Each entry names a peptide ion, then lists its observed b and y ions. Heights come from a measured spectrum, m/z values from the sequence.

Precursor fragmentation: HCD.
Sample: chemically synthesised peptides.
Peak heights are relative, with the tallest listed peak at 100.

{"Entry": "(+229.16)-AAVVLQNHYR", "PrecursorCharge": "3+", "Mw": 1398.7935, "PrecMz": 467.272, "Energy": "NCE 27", "data": [[570.381, 100, "b4"], [471.313, 83, "b3"], [589.284, 51, "y4"], [717.343, 44, "y5"], [683.465, 27, "b5"], [415.717, 25, "y6²⁺"], [830.427, 19, "y6"], [475.241, 17, "y3"], [338.182, 15, "y2"], [372.244, 14, "b2"], [175.119, 9, "y1"], [238.124, 6, "y3²⁺"], [295.146, 6, "y4²⁺"], [359.175, 6, "y5²⁺"], [531.817, 6, "b8²⁺"], [465.251, 5, "y7²⁺"], [811.524, 5, "b6"], [925.567, 4, "b7"], [929.495, 3, "y7"], [550.304, 2, "y9²⁺"], [613.348, 2, "b9²⁺"]]}

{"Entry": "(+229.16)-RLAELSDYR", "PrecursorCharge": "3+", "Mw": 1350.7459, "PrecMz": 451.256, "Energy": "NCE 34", "data": [[338.182, 100, "y2"], [507.793, 64, "b7²⁺"], [175.119, 24, "y1"], [350.221, 22, "b4²⁺"], [540.241, 11, "y4"], [450.279, 9, "b6²⁺"], [193.639, 8, "b1²⁺"], [406.763, 6, "b5²⁺"], [653.325, 6, "y5"], [699.435, 4, "b4"], [285.700, 3, "b3²⁺"], [453.209, 3, "y3"], [782.368, 3, "y6"], [853.405, 3, "y7"], [386.271, 2, "b1"], [589.324, 2, "b8²⁺"], [966.489, 2, "y8"], [1014.578, 2, "b7"], [812.519, 1, "b5"]]}

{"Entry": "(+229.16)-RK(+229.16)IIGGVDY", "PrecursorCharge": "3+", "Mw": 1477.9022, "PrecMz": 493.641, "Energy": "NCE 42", "data": [[542.374, 100, "b6²⁺"], [182.081, 75, "y1"], [513.863, 42, "b5²⁺"], [649.421, 28, "b8²⁺"], [297.108, 19, "y2"], [386.271, 15, "b1"], [591.908, 12, "b7²⁺"], [372.268, 11, "b2²⁺"], [428.810, 10, "b3²⁺"], [485.352, 7, "b4²⁺"], [1083.740, 7, "b6"]]}

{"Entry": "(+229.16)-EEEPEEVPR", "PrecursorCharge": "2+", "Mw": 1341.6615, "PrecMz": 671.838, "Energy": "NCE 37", "data": [[617.298, 100, "b3"], [972.436, 98, "b6"], [175.119, 85, "y1"], [726.378, 78, "y6"], [272.172, 54, "y2"], [371.240, 53, "y3"], [843.393, 51, "b5"], [500.283, 43, "y4"], [488.255, 41, "b2"], [359.213, 32, "b1"], [1071.504, 31, "b7"], [984.463, 29, "y8"], [855.421, 22, "y7"], [714.351, 6, "b4"]]}

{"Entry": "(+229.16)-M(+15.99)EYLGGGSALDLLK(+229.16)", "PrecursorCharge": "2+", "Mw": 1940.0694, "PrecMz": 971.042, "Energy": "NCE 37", "data": [[376.276, 100, "y1"], [602.444, 92, "y3"], [489.360, 40, "y2"], [1159.688, 34, "y10"], [717.471, 25, "y4"], [506.248, 16, "b2"], [669.312, 15, "b3"], [830.555, 13, "y5"], [1272.772, 13, "y11"], [377.206, 12, "b1"], [901.592, 12, "y6"], [1102.667, 12, "y9"], [782.396, 9, "b4"], [1045.646, 8, "y8"], [1435.836, 8, "y12"], [988.624, 7, "y7"], [1339.640, 5, "b11"], [1564.878, 5, "y13"], [839.417, 3, "b5"], [1111.529, 3, "b9"], [953.460, 2, "b7"], [1040.492, 2, "b8"], [1452.724, 2, "b12"], [1224.613, 1, "b10"]]}

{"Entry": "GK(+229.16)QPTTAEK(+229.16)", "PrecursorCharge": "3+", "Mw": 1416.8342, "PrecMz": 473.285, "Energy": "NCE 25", "data": [[543.345, 100, "b3"], [677.403, 71, "y4"], [438.255, 66, "y6²⁺"], [576.355, 62, "y3"], [505.318, 56, "y2"], [415.287, 55, "b2"], [376.276, 29, "y1"], [875.504, 19, "y6"], [371.226, 17, "b5²⁺"], [778.451, 15, "y5"], [421.750, 10, "b6²⁺"], [457.269, 10, "b7²⁺"], [272.176, 8, "b3²⁺"], [320.703, 7, "b4²⁺"], [741.446, 7, "b5"], [339.205, 5, "y4²⁺"], [521.790, 4, "b8²⁺"], [208.147, 2, "b2²⁺"], [288.681, 2, "y3²⁺"], [389.729, 2, "y5²⁺"]]}

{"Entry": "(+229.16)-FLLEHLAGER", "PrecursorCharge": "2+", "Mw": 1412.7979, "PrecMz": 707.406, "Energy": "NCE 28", "data": [[682.363, 100, "y6"], [175.119, 98, "y1"], [377.239, 88, "b1"], [732.449, 87, "b4"], [490.323, 63, "b2"], [1037.574, 57, "y9"], [603.407, 52, "b3"], [924.490, 48, "y8"], [1239.693, 35, "b9"], [435.258, 33, "b5²⁺"], [811.406, 33, "y7"], [869.508, 29, "b5"], [491.800, 26, "b6²⁺"], [432.220, 22, "y4"], [527.318, 22, "b7²⁺"], [545.304, 22, "y5"], [982.592, 21, "b6"], [620.350, 16, "b9²⁺"], [361.183, 14, "y3"]]}

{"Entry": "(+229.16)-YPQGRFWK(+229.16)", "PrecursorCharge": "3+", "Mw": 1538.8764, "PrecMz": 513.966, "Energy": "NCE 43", "data": [[393.234, 100, "b1"], [376.276, 67, "y1"], [574.332, 47, "y7²⁺"], [562.355, 43, "y2"], [709.423, 23, "y3"], [416.237, 18, "b5²⁺"], [618.345, 13, "b3"], [675.366, 10, "b4"], [490.286, 5, "b2"], [461.777, 4, "y5²⁺"], [525.806, 3, "y6²⁺"], [1147.657, 3, "y7"], [489.772, 2, "b6²⁺"], [582.811, 1, "b7²⁺"]]}

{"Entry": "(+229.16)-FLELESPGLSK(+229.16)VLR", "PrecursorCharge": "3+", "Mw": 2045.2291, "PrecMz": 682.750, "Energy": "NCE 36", "data": [[593.379, 100, "y9²⁺"], [861.492, 79, "b5"], [619.365, 73, "b3"], [175.119, 61, "y1"], [549.863, 57, "y8²⁺"], [936.566, 53, "b13²⁺"], [835.506, 52, "y13²⁺"], [1098.720, 51, "y8"], [732.449, 47, "b4"], [948.524, 47, "b6"], [377.239, 43, "b1"], [714.443, 42, "y11²⁺"], [880.024, 30, "b12²⁺"], [1185.752, 29, "y9"], [778.964, 27, "y12²⁺"], [490.323, 23, "b2"], [830.490, 21, "b11²⁺"], [1314.794, 18, "y10"], [657.901, 16, "y10²⁺"], [1001.667, 14, "y7"], [1102.598, 14, "b8"], [831.561, 13, "y5"], [1427.878, 10, "y11"], [416.284, 5, "y5²⁺"], [472.826, 5, "y6²⁺"], [1556.921, 5, "y12"], [288.203, 4, "y2"], [387.271, 4, "y3"], [501.337, 4, "y7²⁺"], [372.768, 3, "y4²⁺"], [744.529, 3, "y4"], [1215.682, 3, "b9"], [1659.972, 3, "b11"], [1302.714, 1, "b10"]]}

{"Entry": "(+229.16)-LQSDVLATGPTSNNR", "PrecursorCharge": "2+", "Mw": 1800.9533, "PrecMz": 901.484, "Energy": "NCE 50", "data": [[673.372, 100, "b4"], [343.254, 48, "b1"], [175.119, 32, "y1"], [471.313, 22, "b2"], [772.440, 21, "b5"], [558.345, 8, "b3"], [289.162, 7, "y2"], [885.524, 6, "b6"], [490.237, 5, "y4"], [403.205, 4, "y3"], [688.337, 2, "y6"], [956.561, 2, "b7"], [917.444, 1, "y9"]]}

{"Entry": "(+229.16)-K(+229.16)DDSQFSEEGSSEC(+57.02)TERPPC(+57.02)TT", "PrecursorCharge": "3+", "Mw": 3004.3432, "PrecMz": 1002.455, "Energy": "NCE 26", "data": [[575.249, 100, "y5"], [1216.058, 96, "b17²⁺"], [409.245, 88, "b3²⁺"], [762.883, 76, "b9²⁺"], [942.947, 50, "b13²⁺"], [698.361, 47, "b8²⁺"], [834.909, 45, "b11²⁺"], [791.393, 38, "b10²⁺"], [351.731, 33, "b2²⁺"], [590.324, 31, "b6²⁺"], [731.350, 23, "y6"], [878.426, 21, "b12²⁺"], [1138.007, 21, "b16²⁺"], [961.441, 20, "y8"], [1424.578, 20, "y12"], [516.790, 19, "b5²⁺"], [1022.962, 18, "b14²⁺"], [633.840, 17, "b7²⁺"], [1337.546, 17, "y11"], [1073.486, 16, "b15²⁺"], [1121.471, 15, "y9"], [860.393, 13, "y7"], [1250.514, 13, "y10"], [1481.599, 13, "y13"]]}

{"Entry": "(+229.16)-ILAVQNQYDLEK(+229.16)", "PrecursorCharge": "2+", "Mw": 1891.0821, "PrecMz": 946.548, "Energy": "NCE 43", "data": [[343.254, 100, "b1"], [456.338, 90, "b2"], [527.375, 84, "b3"], [376.276, 45, "y1"], [618.402, 28, "y3"], [626.444, 24, "b4"], [505.318, 18, "y2"], [754.502, 11, "b5"], [733.429, 9, "y4"], [896.493, 6, "y5"], [868.545, 5, "b6"], [1138.594, 3, "y7"], [996.604, 2, "b7"], [1274.694, 2, "b9"], [1024.551, 1, "y6"]]}